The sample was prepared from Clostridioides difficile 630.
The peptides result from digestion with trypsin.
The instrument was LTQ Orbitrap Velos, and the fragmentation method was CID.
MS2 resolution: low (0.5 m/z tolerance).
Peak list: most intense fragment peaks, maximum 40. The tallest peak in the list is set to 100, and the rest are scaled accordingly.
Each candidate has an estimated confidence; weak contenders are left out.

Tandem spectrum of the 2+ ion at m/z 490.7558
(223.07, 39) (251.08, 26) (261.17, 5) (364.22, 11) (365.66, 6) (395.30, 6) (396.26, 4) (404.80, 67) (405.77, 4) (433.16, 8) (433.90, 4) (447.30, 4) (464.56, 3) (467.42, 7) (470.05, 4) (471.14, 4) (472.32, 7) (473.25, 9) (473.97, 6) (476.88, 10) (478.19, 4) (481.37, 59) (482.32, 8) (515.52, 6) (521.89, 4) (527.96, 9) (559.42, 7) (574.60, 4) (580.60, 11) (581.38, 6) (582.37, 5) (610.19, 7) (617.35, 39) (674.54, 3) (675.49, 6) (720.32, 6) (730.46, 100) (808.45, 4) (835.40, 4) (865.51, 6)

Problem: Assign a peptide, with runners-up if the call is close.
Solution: SYIENLNK
Match probability: 98%

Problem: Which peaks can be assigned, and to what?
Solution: 223.07: a2, 251.08: b2, 261.17: y2, 364.22: b3, 447.30: y7(2+), 481.37: precursor-H2O(2+), 617.35: y5, 720.32: b6, 730.46: y6